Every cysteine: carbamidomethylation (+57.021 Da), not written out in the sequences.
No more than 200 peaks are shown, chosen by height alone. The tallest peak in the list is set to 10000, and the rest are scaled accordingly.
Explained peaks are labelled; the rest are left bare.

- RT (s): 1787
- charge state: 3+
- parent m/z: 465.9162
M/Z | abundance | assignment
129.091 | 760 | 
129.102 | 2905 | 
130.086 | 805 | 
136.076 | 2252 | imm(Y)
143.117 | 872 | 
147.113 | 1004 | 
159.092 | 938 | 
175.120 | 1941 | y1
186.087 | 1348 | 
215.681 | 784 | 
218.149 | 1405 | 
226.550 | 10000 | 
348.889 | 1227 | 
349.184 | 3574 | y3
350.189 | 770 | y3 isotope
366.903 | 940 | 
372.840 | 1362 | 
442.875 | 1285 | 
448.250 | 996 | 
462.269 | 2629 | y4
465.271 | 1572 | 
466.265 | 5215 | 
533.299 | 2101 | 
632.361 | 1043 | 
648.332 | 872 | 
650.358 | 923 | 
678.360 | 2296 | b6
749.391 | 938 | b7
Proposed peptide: SRTYGLANAISSR
P(correct): 99%
Next best: -
Mods: none; Molecular formula: C58H98N20O20; Calculated monoisotopic mass: 1394.7266 Da; Precursor mass error: +0.1 ppm; Explained intensity: 27%; Backbone bonds with an ion: 5 of 12; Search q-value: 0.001; From protein: Acetyl-CoA synthetase-like protein (FOMPIDRAFT_1144338, S8EBM3); Protein positions: 60-72; Observed mass: 1394.727 Da; Order not fixed by the main ion series: S1-L6, N8-A9

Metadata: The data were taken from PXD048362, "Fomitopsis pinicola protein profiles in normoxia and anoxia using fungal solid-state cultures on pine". This one is from Fomitopsis pinicola. Protein cleavage by trypsin. The instrument used was Orbitrap Exploris 480.